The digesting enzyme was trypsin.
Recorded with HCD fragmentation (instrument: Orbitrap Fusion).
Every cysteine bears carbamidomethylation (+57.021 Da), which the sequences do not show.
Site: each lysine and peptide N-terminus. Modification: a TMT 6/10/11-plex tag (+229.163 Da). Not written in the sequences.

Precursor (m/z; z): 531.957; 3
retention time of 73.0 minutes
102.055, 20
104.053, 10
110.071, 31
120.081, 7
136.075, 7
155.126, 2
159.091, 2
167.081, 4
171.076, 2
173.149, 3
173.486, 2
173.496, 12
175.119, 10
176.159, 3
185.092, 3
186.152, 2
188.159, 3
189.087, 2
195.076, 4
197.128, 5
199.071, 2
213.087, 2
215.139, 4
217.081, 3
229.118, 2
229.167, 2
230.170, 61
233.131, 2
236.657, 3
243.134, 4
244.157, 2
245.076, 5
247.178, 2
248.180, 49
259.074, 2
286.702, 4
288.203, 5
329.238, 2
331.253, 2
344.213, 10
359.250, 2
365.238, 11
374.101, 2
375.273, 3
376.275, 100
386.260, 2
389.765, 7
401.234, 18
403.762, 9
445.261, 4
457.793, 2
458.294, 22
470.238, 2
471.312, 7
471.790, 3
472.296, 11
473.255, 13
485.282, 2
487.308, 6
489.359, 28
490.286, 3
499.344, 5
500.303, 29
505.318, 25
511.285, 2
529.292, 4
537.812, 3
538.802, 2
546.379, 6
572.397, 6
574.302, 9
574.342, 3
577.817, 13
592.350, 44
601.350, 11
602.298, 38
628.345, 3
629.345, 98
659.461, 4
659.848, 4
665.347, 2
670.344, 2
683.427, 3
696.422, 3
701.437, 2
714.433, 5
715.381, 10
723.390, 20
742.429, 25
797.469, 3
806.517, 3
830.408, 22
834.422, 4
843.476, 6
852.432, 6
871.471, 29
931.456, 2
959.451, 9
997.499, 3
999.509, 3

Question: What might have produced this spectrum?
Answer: NGVEIEMSEK
Confidence: near certain

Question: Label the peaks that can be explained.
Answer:
y1	376.275
y2	505.318
y3	592.350
y4	723.390
y5	852.432
b1	344.213
b2	401.234
b3	500.303
b4	629.345
b5	742.429
b6	871.471
y1-NH3	359.250
y2-H2O	487.308
y2-H2O++	244.157
y3-H2O	574.342
y5-H2O	834.422
a4	601.350
a5	714.433
a6	843.476
internal-SE-CO	189.087
internal-SE-H2O	199.071
internal-EI-CO	215.139
internal-SE	217.081
internal-VE	229.118
internal-EI	243.134
immonium E	102.055
immonium M	104.053
cleaved tag	230.170

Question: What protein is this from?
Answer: Titin (A0A8D0P1X1), residues 2867 to 2876 (shared; other genes: 31).

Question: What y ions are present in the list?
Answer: y1, y2, y3, y4 and y5.

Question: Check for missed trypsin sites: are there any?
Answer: No.

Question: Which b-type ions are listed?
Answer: b1, b2, b3, b4, b5 and b6.